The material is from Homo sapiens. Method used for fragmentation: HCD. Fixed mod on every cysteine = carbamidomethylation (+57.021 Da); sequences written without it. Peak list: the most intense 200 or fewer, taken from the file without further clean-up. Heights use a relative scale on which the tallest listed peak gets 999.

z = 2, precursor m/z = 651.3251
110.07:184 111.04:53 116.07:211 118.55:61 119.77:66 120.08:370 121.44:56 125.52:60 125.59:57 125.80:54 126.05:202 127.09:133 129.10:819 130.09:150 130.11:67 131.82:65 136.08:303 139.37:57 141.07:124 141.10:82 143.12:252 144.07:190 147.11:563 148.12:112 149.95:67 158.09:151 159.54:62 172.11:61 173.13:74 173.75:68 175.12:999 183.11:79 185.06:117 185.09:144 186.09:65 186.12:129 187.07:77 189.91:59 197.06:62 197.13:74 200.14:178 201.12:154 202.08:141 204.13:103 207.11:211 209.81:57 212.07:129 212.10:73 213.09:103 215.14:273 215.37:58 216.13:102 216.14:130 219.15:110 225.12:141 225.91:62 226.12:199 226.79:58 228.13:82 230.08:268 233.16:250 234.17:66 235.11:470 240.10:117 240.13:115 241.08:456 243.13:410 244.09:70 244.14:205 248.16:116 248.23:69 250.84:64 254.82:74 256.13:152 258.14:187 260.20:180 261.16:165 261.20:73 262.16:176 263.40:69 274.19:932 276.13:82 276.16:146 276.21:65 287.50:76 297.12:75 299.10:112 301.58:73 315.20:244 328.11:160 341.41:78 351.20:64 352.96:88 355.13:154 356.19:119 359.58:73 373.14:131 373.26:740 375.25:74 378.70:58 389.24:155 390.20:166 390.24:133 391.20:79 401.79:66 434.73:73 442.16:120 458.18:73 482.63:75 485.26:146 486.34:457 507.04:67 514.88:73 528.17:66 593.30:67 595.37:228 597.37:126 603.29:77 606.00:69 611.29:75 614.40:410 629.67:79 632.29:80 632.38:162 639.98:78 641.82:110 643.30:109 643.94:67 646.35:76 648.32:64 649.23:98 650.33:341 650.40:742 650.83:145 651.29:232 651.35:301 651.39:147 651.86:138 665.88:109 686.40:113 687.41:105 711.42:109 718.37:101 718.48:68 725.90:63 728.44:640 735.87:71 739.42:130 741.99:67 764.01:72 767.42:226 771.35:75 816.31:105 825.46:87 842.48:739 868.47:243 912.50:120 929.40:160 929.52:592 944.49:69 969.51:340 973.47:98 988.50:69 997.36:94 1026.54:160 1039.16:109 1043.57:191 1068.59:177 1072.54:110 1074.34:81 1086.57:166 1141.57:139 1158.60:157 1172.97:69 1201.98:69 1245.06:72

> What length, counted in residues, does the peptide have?
11 residues.

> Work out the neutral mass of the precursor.
The value is 1300.636 Da, the product of (m/z − 1.00728) and 2.

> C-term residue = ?
R, that is, arginine.

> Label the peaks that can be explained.
175.12 → y1 +R
274.19 → y2 +V
373.26 → y3 +V
486.34 → y4 +L
614.40 → y5 +Q
728.44 → y6 +N
842.48 → y7 +N
929.52 → y8 +S
1043.57 → y9 +N
144.07 → b1 +[Acetyl]-T
373.14 → b3 +DN
816.31 → b7
929.40 → b8 +L
158.09 → y1-NH3
597.37 → y5-NH3
711.42 → y6-NH3
825.46 → y7-NH3
912.50 → y8-NH3
1026.54 → y9-NH3
1141.57 → y10-NH3
241.08 → b2-H2O
355.13 → b3-H2O
442.16 → b4-H2O
116.07 → a1
356.19 → int NQL

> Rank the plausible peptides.
- [Acetyl]-TDNSNNQLVVR (confidence 99%)

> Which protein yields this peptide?
Rho guanine nucleotide exchange factor 7 (ARHGEF7, Q14155), residues 180 to 190.

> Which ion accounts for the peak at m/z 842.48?
Peak m/z 842.48 -> y7: the last 7 residues (NNQLVVR), charge 1+.

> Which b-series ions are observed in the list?
b1, b3, b7 and b8.